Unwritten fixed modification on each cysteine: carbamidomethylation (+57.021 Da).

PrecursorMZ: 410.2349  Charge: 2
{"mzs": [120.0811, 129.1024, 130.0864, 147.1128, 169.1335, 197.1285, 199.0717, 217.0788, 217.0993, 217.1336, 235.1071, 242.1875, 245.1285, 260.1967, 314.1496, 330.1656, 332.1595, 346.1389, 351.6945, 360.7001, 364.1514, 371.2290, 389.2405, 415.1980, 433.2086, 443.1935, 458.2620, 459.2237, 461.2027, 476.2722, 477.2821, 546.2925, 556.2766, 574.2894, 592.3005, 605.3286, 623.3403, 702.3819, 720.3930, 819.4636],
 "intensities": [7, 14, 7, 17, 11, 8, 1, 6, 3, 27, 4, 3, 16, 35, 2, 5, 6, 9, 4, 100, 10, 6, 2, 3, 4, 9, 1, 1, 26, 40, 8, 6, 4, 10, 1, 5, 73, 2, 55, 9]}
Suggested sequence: VPFSELK (confidence 0.99)
PTMs: none
Formula: C39H62N8O11
Theoretical neutral mass: 818.4538 Da
Mass error: +1.8 ppm
Bond coverage: 6 of 6
Protein's organism: Homo sapiens
Measured neutral mass: 818.455 Da
Order not fixed by the main ion series: none
What each peak is: 147.1128 [y1]; 260.1967 [y2]; 389.2405 [y3]; 476.2722 [y4]; 623.3403 [y5]; 720.3930 [y6]; 360.7001 [y6^2]; 197.1285 [b2]; 129.1024 [y1-H2O]; 130.0864 [y1-NH3]; 242.1875 [y2-H2O]; 371.2290 [y3-H2O]; 458.2620 [y4-H2O]; 605.3286 [y5-H2O]; 702.3819 [y6-H2O]; 351.6945 [y6-H2O^2]; 169.1335 [a2]; 819.4636 [precursor]; 217.0993 [internal FS-H2O]; 217.1336 [internal PF-CO]; 235.1071 [internal FS]; 245.1285 [internal PF]; 314.1496 [internal PFS-H2O]; 330.1656 [internal SEL]; 332.1595 [internal PFS]; 346.1389 [internal FSE-H2O]; 364.1514 [internal FSE]; 461.2027 [internal PFSE]; 574.2894 [internal PFSEL]; 120.0811 [F immonium]

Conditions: The sample material stems from Homo sapiens. Protease used: trypsin. Precursor fragmentation: HCD.